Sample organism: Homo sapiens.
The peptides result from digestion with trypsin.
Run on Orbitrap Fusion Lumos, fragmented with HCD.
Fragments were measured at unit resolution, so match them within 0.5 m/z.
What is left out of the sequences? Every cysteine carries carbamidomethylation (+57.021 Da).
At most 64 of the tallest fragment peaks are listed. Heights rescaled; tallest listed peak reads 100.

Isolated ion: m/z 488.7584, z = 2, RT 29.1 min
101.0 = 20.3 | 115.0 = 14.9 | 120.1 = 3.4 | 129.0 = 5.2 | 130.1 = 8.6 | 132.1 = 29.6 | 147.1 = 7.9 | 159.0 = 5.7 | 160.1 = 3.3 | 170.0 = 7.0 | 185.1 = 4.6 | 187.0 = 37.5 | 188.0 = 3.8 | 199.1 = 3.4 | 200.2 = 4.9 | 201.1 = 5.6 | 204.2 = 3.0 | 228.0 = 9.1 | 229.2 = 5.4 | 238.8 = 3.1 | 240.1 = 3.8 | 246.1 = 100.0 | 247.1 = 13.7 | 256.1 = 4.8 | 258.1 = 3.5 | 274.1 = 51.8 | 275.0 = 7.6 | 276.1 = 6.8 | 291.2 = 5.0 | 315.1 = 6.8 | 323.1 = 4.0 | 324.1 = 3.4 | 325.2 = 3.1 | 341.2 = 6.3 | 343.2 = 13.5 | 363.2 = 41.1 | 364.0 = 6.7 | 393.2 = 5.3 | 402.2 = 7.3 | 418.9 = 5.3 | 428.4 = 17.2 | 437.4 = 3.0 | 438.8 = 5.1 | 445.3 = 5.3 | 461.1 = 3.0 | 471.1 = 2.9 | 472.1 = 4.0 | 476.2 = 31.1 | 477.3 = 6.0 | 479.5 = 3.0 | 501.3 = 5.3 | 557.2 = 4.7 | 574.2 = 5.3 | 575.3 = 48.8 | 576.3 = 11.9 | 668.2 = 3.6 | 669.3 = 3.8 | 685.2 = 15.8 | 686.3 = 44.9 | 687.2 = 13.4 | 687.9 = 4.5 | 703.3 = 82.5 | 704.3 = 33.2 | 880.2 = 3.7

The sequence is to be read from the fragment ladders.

Precursor m/z 488.7584 at 2+ works out to 975.502 Da neutral mass.

The y ions, taken from the C-terminus, build up from water plus a proton (19.018):
y1 147.1: +128.1 = K/Q
y2 276.1: +129.0 = E
y3 363.2: +87.1 = S
y4 476.2: +113.0 = L/I
y5 575.3: +99.1 = V
y6 703.3: +128.0 = K/Q
The gap from the last y ion to the whole peptide (MH+) is 273.2, which corresponds to a gap that may be C(+57.02) + L/I, or S + W (this step gives no order)

The b-ion series, read from the N-terminus, with a start of 1.007 (one proton):
b2 274.1: +273.1 = a gap that may be C(+57.02) + L/I, or S + W (this step gives no order)
b3 402.2: +128.1 = K/Q
b4 501.3: +99.1 = V

What the steps support is [gap 273.1](K/Q)VLSE(K/Q); they leave the rest open. Any L could be I.

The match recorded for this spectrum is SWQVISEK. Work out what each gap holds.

SW accounts for the 273.1 gap (calc. 273.111).
Peptide mass: 975.503 Da (calculated).

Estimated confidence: 99%
Fragment matches:
a(2) 246.1
y(6) 703.3
b(2) 274.1
y(5) 575.3
y(6)-NH3 686.3
y(3) 363.2
y(6) M+1 704.3
y(4) 476.2
y(6)-H2O^2 343.2
y(6)-NH3 M+1 687.2
y(5) M+1 576.3
y(1)-NH3 130.1
y(1) 147.1
b(3) 402.2
y(2) 276.1
y(3) M+1 364.0
y(4) M+1 477.3
imm. W 159.0
b(4) 501.3
b(2)-H2O 256.1
y(5)-H2O 557.2
y(2)-H2O 258.1